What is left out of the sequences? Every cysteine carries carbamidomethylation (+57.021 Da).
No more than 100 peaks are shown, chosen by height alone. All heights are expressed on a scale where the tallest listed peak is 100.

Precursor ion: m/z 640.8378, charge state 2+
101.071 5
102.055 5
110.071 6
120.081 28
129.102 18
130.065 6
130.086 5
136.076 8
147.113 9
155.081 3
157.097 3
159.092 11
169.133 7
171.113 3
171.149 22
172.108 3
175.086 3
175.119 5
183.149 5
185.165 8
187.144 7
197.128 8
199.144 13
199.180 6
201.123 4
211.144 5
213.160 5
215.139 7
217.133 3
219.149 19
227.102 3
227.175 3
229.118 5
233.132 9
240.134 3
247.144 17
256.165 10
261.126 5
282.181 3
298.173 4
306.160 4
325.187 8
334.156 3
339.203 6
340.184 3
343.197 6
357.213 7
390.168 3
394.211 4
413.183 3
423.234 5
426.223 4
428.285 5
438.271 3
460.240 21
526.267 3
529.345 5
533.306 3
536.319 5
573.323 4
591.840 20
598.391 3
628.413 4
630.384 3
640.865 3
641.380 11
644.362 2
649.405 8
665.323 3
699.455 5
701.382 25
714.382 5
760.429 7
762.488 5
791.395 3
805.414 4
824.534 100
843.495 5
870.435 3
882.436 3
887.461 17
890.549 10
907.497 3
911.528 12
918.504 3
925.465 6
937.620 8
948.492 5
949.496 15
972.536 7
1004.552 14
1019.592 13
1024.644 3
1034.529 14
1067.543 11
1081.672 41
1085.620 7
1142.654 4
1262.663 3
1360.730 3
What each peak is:
147.113	y1 +K
460.240	y4 +PSE
573.323	y5 +L
644.362	y6 +A
701.382	y7 +G
887.461	y8 +W
1034.529	y9 +F
247.144	b2 +VF
394.211	b3 +F
129.102	y1-H2O
130.086	y1-NH3
870.435	y8-NH3
219.149	a2
282.181	int(ALP)
339.203	int(GALP)
102.055	immonium E
120.081	immonium F
159.092	immonium W
Candidates, best first:
  VFFWGALPSEK | 0.99
PTMs: none
Calculated mass: 1279.6601 Da
Error: +0.7 ppm
Bonds covered: 7 of 10
Order not shown by the fragments: V1-F2, P8-E10

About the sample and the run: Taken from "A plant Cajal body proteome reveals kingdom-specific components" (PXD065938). Organism: Nicotiana benthamiana. Sample conditions: material: leaf nuclear fractions and isolated Cajal bodies; extract: fluorescence-activated sorted nuclei and particles, crosslink reversed; method: label-free, Orbitrap Exploris 480, top20 HCD; pooled peak list. Digest: trypsin. Where isotope peaks gave a fragment's charge, it was converted to its singly charged m/z.